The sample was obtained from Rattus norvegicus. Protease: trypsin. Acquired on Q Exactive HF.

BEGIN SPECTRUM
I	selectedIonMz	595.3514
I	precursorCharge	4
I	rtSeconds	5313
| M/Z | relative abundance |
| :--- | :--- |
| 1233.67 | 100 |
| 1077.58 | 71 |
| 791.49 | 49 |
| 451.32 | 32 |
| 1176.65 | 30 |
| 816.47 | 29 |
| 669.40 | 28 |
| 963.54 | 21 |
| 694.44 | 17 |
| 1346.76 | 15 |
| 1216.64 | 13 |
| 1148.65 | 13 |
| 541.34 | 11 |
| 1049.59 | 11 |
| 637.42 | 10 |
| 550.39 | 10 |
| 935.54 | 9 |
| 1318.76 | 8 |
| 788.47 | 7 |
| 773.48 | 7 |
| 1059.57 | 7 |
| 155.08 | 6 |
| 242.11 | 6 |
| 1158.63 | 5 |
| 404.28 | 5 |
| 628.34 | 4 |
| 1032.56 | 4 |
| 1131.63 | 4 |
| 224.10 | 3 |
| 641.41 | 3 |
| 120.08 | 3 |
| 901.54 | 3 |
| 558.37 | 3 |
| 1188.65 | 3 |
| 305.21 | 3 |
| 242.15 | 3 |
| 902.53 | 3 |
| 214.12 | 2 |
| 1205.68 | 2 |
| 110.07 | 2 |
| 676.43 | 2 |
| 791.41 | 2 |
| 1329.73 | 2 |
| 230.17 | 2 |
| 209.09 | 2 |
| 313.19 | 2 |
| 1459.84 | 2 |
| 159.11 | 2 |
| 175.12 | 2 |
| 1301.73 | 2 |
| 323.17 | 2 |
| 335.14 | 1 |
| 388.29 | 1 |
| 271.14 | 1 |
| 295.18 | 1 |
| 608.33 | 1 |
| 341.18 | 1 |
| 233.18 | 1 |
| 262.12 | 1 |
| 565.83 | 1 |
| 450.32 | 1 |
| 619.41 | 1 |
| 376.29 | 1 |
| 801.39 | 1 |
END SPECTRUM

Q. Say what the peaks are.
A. 451.32 y1, 550.39 y2, 637.42 y3, 694.44 y4, 791.49 y5, 404.28 b1, 541.34 b2, 669.40 b3, 816.47 b4, 963.54 b5, 1077.58 b6, 1176.65 b7, 1233.67 b8, 1346.76 b9, 1459.84 b10, 619.41 y3-H2O, 676.43 y4-H2O, 773.48 y5-H2O, 901.54 y6-H2O, 902.53 y6-NH3, 1059.57 b6-H2O, 1158.63 b7-H2O, 1216.64 b8-NH3, 608.33 b8-H2O²⁺, 1329.73 b9-NH3, 376.29 a1, 641.41 a3, 788.47 a4, 935.54 a5, 1049.59 a6, 1148.65 a7, 1205.68 a8, 1318.76 a9, 155.08 int. PG, 214.12 int. NV, 224.10 int. PGS-H2O, 242.11 int. PGS, 242.15 int. IQ, 262.12 int. FN, 271.14 int. NVG, 341.18 int. PGSV, 110.07 imm H, 120.08 imm F, 305.21 intact tag

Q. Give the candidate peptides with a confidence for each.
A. (+304.21)-VHQFFNVGLIQPGSVK(+304.21)
Confidence: 99%
Not ruled out: n/a

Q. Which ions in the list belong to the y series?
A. y1, y2, y3, y4 and y5.

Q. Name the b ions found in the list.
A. b1, b2, b3, b4, b5, b6, b7, b8, b9 and b10.

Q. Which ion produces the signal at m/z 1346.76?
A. m/z 1346.76: b9, the first 9 residues (VHQFFNVGL), charge 1+.

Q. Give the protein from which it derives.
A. Complement C3 (C3, P01026), residues 1463 to 1478.